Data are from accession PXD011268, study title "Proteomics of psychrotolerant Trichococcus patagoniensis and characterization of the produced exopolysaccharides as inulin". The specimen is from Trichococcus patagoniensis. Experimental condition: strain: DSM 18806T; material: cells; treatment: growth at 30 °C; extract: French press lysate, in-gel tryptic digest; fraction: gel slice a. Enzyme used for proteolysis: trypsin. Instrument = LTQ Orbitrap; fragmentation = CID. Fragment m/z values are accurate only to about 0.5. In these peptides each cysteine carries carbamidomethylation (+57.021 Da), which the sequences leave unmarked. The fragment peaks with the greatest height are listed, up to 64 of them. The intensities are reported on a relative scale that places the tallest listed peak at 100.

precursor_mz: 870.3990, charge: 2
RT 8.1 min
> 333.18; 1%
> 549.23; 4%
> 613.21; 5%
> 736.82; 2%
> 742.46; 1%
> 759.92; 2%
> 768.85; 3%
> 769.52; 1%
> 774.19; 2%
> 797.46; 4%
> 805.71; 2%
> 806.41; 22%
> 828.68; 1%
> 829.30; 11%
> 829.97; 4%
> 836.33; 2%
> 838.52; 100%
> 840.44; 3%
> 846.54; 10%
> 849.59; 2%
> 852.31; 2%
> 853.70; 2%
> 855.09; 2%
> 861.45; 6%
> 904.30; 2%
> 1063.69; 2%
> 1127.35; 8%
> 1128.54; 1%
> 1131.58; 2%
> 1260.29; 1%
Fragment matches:
* 333.18 = y3
* 613.21 = b5
* 768.85 = b13^2+
* 797.46 = b14^2+
* 861.45 = precursor-H2O^2+
* 904.30 = b8
* 1127.35 = y10
* 1128.54 = y10 isotope
Proposed peptide: RHM(+15.99)GDAGYKVEM(+15.99)EGK
Match confidence: probable, 90%
Modifications: oxidation on M3 and oxidation on M12 | Formula: C71H114N22O25S2 | Theoretical neutral mass: 1738.7767 Da | Matched intensity: 14% | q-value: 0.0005 | Protein match: Chaperone protein DnaK (dnaK, A0A2T5ILN3) | Location: 69-83 | Species: Trichococcus patagoniensis | Order not fixed by the main ion series: R1-D5, A6-Y8, K9-M12